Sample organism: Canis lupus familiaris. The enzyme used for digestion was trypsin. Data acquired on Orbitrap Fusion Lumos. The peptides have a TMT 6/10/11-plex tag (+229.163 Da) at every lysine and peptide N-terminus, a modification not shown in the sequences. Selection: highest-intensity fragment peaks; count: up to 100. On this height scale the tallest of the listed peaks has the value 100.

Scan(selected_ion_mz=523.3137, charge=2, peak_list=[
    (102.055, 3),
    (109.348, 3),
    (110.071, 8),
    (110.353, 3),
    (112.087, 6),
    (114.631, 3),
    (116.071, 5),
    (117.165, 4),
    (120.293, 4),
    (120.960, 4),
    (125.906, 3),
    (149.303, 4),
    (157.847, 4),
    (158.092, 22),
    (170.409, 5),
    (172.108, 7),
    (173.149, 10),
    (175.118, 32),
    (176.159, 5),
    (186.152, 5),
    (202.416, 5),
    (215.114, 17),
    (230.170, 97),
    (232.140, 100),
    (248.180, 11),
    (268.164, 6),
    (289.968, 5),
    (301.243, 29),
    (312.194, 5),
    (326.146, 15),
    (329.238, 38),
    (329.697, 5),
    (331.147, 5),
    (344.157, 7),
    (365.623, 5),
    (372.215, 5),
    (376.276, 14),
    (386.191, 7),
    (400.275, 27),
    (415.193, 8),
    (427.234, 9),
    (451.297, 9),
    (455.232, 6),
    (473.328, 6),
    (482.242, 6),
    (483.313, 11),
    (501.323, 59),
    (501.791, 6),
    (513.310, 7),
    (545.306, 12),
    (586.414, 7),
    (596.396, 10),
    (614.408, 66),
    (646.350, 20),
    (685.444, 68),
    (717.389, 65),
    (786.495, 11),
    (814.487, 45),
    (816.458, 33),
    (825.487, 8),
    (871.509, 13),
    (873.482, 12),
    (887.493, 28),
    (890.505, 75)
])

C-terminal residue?
Arginine, i.e. R.

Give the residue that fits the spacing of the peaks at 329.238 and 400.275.
The residue mass of alanine (A) is 71.037, which matches the gap of 71.037.

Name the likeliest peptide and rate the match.
VATLAEGR [near certain]

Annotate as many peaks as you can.
175.118 -> y1 | 232.140 -> y2 | 545.306 -> y5 | 646.350 -> y6 | 717.389 -> y7 | 329.238 -> b1 | 400.275 -> b2 | 501.323 -> b3 | 614.408 -> b4 | 685.444 -> b5 | 814.487 -> b6 | 871.509 -> b7 | 158.092 -> y1-NH3 | 215.114 -> y2-NH3 | 344.157 -> y3-NH3 | 415.193 -> y4-NH3 | 483.313 -> b3-H2O | 596.396 -> b4-H2O | 301.243 -> a1 | 473.328 -> a3 | 586.414 -> a4 | 786.495 -> a6 | 102.055 -> immonium E | 112.087 -> immonium R-NH3 | 230.170 -> tag ion